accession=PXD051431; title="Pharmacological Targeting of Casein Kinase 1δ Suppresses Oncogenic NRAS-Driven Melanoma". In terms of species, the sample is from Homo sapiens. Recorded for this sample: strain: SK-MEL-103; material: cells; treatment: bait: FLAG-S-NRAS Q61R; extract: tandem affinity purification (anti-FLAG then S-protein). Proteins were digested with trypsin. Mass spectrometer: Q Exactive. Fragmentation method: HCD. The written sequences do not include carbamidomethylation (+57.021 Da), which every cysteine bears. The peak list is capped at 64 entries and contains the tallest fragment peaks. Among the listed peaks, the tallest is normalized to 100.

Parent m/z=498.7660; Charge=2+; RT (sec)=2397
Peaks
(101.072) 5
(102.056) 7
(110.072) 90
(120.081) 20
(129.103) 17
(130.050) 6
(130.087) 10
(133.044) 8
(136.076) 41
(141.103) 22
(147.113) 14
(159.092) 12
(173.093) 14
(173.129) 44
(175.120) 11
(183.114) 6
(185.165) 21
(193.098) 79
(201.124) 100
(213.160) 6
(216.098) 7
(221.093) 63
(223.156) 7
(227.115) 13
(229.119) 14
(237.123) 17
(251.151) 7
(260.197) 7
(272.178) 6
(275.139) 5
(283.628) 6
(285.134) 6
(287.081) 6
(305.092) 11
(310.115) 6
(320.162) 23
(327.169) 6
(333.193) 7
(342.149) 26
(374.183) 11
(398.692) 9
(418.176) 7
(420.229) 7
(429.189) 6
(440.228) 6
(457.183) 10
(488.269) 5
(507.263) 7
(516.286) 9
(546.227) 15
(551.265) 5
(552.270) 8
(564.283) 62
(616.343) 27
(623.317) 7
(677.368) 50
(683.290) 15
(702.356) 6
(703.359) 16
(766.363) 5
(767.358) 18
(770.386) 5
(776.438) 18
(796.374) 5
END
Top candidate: GYVIGSCIK
Assignment confidence: almost certain, 99%
Formula: C44H73N11O13S; Mass error: +6.5 ppm; Share of listed intensity explained: 38%; Backbone bonds with an ion: 7 of 8; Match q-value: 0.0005; Peptide ends: one end was not made by the enzyme
Matched peaks: 193.098 is a2 | 221.093 is b2 | 564.283 is y5 | 677.368 is y6 | 136.076 is immonium Y | 320.162 is b3 | 776.438 is y7 | 129.103 is y1-H2O | 147.113 is y1 | 305.092 is int(GSC) | 130.087 is y1-NH3 | 133.044 is immonium C(cam) | 507.263 is y4 | 260.197 is y2 | 420.229 is y3 | 418.176 is int(IGSC) | 287.081 is int(GSC-H2O)